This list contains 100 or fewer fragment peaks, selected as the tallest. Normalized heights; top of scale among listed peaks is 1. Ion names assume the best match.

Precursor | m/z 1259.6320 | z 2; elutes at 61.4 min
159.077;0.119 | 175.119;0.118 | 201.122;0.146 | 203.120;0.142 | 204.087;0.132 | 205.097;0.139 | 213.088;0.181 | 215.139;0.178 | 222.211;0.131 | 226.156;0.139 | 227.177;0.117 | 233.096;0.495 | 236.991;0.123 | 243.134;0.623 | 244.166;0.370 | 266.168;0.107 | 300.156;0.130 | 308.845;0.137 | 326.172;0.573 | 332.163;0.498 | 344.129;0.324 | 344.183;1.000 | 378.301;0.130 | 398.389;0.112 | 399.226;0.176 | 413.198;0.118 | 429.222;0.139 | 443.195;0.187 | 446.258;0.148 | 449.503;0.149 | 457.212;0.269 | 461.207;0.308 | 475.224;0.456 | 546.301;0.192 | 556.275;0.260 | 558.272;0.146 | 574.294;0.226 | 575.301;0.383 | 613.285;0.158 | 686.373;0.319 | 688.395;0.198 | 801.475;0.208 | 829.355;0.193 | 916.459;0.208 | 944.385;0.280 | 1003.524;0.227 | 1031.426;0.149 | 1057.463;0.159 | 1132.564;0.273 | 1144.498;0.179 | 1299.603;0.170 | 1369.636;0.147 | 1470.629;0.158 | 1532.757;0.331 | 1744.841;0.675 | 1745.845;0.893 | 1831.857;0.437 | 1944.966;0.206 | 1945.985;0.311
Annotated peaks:
244.166 y2
1003.524 y9
1132.564 y10
1532.757 y14
1744.841 y16
1831.857 y17
916.459 y17++
1944.966 y18
243.134 b2
344.183 b3
475.224 b4
574.294 b5
226.156 y2-H2O
326.172 b3-H2O
457.212 b4-H2O
556.275 b5-H2O
215.139 a2
159.077 int GT
201.122 int IS
213.088 int PD
227.177 int II
233.096 int TM
332.163 int TMV
461.207 int ETMV
613.285 int PDGTEL
1745.845 y16 iso1
1945.985 y18 iso1
Ranked matches:
  LETMVISPDGTELESEIIETSPK 0.90
Modifications: none
Elemental formula: C108H180N24O42S
Calculated monoisotopic mass: 2517.2408 Da
Precursor error: +3.4 ppm
Intensity explained: 64%
Bonds covered: 10 of 22
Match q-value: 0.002
Specificity: one end was not made by the enzyme
Residues the ladder does not order: L1-E2, P8-D9, G10-L13, S15-S21, P22-K23

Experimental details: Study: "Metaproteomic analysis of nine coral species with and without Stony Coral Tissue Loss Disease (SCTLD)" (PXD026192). Recorded for this sample: organism: Pseudodiploria clivosa; material: coral nubbin (tissue with skeleton). Enzyme used for proteolysis: trypsin. Spectrometer: Orbitrap Fusion Lumos.